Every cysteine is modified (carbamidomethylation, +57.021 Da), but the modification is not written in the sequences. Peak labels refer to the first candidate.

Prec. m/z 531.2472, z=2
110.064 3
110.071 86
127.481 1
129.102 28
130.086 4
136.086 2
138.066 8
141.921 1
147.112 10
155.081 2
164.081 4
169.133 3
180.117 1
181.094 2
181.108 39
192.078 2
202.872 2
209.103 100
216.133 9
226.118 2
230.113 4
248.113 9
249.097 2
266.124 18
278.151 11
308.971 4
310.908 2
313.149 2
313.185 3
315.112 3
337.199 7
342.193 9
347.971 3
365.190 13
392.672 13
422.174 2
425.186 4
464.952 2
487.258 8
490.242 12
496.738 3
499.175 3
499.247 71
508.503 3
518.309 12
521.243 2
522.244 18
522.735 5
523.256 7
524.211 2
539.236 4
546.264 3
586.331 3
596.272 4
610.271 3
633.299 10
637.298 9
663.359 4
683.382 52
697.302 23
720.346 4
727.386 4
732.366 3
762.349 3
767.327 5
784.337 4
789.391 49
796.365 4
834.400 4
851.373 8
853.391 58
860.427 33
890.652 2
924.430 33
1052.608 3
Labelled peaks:
y1 +K 147.11
y2 +M 278.15
y3 +M[Oxidation] 425.19
y4 +N 539.24
y5 +A 610.27
y6 +S 697.30
y7 +V 796.37
y8 +G 853.39
y9 +A 924.43
b2 +HA 209.10
b3 +G 266.12
b4 +V 365.19
b6 +SA 523.26
b7 +N 637.30
b8 +M[Oxidation] 784.34
b8^2 392.67
y1-18 129.10
y1-17 130.09
y5-64 546.26
y6-64 633.30
y7-64 732.37
y8-64 789.39
y9-64 860.43
b3-18 248.11
b8-17 767.33
a2 181.11
a4 337.20
precursor-64^2 499.25
precursor-18^2 522.24
precursor-17^2 522.74
imm(H) 110.07
First choice: HAGVSANM[Oxidation]MK
Estimated probability: 0.99
Explained intensity: 76% | Protein: Spindlin-1 (SPIN1, Q9Y657) | Location: 19-28

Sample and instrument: Sample: Homo sapiens. Ion dissociation was performed by HCD.